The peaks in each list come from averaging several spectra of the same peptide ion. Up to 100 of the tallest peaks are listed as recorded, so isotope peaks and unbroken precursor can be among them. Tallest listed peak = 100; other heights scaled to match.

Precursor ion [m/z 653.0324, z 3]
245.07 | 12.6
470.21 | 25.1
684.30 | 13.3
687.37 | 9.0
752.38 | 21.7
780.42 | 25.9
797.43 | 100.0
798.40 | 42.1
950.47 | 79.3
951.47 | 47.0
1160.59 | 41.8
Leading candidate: KDLIGAAQPITPVMLDFK (confidence 0.60)
Peak annotations:
- y6, 752.38
- y8, 950.47
- y10, 1160.59
- b4, 470.21
- b8, 797.43
- b8-NH3, 780.42
- b8 isotope, 798.40
- y8 isotope, 951.47

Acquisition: Taxonomy: Zea mays. Which fragmentation method? HCD. Expect fragment mass errors of up to 0.5 m/z.